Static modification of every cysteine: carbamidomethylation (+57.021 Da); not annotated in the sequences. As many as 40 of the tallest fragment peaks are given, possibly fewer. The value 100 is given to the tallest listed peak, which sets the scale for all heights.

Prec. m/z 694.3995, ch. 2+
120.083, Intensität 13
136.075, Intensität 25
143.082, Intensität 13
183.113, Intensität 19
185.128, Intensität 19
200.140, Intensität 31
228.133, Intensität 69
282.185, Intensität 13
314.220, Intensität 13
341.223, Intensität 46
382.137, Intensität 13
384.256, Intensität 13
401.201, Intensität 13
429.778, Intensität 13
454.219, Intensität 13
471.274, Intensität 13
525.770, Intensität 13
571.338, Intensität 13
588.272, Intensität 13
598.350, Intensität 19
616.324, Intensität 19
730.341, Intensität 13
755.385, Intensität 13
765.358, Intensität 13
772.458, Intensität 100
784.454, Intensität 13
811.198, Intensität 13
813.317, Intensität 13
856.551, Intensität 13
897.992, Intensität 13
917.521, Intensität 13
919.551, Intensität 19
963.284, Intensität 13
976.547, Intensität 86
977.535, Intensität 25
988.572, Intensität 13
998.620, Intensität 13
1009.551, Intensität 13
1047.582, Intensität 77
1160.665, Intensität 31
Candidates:
#1 NLLAGFPTLNTVK, probability 90%
PTMs: none | Molecular formula: C64H106N16O18 | Calculated mass: 1386.7871 Da | Precursor mass error: -1.9 ppm | Share of listed intensity explained: 52% | Neutral mass: 1386.784 Da | Order taken from the database: N1-L2, G5-F6, P7-K13
Identified fragments:
y7	772.458
y9	976.547
y10	1047.582
y11	1160.665
b2	228.133
b3	341.223
a2	200.140
internal LA	185.128
imm(F)	120.083

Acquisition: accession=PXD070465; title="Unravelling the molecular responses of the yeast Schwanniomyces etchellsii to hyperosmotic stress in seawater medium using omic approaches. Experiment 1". Experimental condition: organism: Schwanniomyces etchellsii; strain: CECT 11406; material: yeast cells. The proteins were cleaved with trypsin. Acquisition instrument: TripleTOF 6600+.